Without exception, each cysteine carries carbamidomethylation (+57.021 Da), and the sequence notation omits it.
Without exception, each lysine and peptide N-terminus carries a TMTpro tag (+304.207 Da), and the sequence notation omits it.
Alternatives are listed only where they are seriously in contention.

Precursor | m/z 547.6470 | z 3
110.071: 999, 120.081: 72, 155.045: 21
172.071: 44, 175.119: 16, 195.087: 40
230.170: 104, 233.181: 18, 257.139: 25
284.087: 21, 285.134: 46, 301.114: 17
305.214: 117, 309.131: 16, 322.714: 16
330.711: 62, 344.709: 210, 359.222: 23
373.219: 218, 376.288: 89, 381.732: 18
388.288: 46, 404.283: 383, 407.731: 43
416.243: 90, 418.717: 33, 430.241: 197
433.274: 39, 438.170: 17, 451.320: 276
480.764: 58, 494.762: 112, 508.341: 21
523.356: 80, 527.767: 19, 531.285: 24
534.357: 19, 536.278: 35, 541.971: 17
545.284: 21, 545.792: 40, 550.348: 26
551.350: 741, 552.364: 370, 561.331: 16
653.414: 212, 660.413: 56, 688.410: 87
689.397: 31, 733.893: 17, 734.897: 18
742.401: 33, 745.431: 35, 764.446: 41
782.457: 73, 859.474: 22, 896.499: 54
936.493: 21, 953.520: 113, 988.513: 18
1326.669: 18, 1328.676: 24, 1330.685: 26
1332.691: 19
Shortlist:
  VFHGNETTK (near certain)
Modified residues: only the fixed ones
Monoisotopic mass: 1639.9179 Da
Precursor mass error: +0.8 ppm
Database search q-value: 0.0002
Protein: Centromere-associated protein E (CENPE, Q02224)
Taxon: Homo sapiens
Residues the ladder does not order: none
Peak labels: 451.320: y1 +K, 552.364: y2 +T, 653.414: y3 +T, 782.457: y4 +E, 896.499: y5 +N, 953.520: y6 +G, 545.792: y7^2+ +H, 404.283: b1 +V, 551.350: b2 +F, 688.410: b3 +H, 344.709: b3^2+, 745.431: b4 +G, 373.219: b4^2+, 859.474: b5 +N, 430.241: b5^2+, 988.513: b6 +E, 494.762: b6^2+, 545.284: b7^2+ +T, 534.357: y2-H2O, 764.446: y4-H2O, 936.493: y6-NH3, 536.278: b7-H2O^2+, 376.288: a1, 523.356: a2, 660.413: a3, 541.971: parent-NH3^3+, 172.071: internal GN, 195.087: internal HG, 257.139: internal FH-CO, 285.134: internal FH, 301.114: internal GNE, 309.131: internal HGN, 438.170: internal HGNE, 110.071: immonium H, 120.081: immonium F, 305.214: cleaved tag

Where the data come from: organism=Homo sapiens. Sample conditions: material: cells. Peptides were produced with trypsin as the protease. Acquired with HCD fragmentation.